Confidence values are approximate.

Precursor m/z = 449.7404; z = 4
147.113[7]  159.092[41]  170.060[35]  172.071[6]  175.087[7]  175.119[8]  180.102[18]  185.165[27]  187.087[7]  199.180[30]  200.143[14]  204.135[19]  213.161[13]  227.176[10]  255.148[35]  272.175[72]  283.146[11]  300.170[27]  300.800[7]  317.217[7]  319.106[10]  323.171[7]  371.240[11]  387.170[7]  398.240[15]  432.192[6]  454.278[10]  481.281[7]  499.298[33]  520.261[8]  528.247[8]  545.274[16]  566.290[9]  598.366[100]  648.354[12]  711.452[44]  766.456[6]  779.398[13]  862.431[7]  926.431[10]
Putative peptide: LLGNM(+15.99)IVIM(+15.99)MGHHLGK
Probability correct: 95%
Alternatives: n/a
Modified residues: oxidation on M5 and oxidation on M9; Elemental formula: C78H134N22O20S3; Calculated monoisotopic mass: 1794.9307 Da; Explained intensity: 26%; Bonds covered: 11 of 15; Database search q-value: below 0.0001; Precursor neutral mass: 1794.932 Da
Annotation:
147.113	y1
199.180	a2
204.135	y2
227.176	b2
317.217	y3
319.106	internal GNM(+15.99)
398.240	b4
432.192	internal LGNM(+15.99)
454.278	y4
520.261	y9^2
528.247	b5-NH3
545.274	b5
648.354	y6
779.398	y7
862.431	y8-CH4SO
926.431	y8
Looks chimeric with: WLVQVPR (2+), giving y1 175.119, b2 300.170, y3 371.240, y4 499.298, y5 598.366, y6 711.452

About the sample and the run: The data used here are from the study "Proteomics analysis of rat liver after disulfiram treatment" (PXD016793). Species: Rattus norvegicus. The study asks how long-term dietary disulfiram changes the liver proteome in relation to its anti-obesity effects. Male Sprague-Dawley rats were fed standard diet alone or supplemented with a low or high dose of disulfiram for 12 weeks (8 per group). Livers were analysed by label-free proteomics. Sample details: strain: Sprague-Dawley; material: liver; treatment: disulfiram; dose: 100 mg/kg body weight; medium: standard diet; time: 12 weeks. Peptides were produced with trypsin as the protease. Spectra were acquired by HCD fragmentation; the instrument was Q Exactive.